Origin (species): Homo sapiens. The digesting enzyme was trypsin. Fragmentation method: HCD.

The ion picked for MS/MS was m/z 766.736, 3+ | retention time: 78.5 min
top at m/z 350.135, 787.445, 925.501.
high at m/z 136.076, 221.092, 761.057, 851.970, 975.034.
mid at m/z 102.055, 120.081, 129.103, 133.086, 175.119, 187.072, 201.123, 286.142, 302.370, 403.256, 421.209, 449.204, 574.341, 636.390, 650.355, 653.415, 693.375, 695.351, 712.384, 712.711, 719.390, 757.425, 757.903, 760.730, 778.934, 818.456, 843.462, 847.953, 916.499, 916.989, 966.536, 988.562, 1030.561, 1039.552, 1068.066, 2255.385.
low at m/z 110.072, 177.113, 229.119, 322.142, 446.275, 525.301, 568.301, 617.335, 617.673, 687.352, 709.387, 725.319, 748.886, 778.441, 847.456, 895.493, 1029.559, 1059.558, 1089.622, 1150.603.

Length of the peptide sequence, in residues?
Number of residues: 19.

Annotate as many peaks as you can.
* 175.119 = y1
* 403.256 = y6++
* 574.341 = y9++
* 787.445 = y13++
* 851.970 = y14++
* 925.501 = y15++
* 975.034 = y16++
* 650.355 = y16+++
* 1039.552 = y17++
* 693.375 = y17+++
* 1068.066 = y18++
* 712.384 = y18+++
* 221.092 = b2
* 350.135 = b3
* 449.204 = b4
* 725.319 = b6
* 778.441 = y13-H2O++
* 778.934 = y13-NH3++
* 916.499 = y15-H2O++
* 916.989 = y15-NH3++
* 1030.561 = y17-H2O++
* 1059.558 = y18-NH3++
* 322.142 = a3
* 421.209 = a4
* 760.730 = precursor-H2O+++
* 761.057 = precursor-NH3+++
* 187.072 = int. GE
* 201.123 = int. TV
* 229.119 = int. EV
* 286.142 = int. GEV
* 102.055 = imm E
* 120.081 = imm F
* 136.076 = imm Y

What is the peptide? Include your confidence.
YGEVFEPTVERGELVVRYR (99%)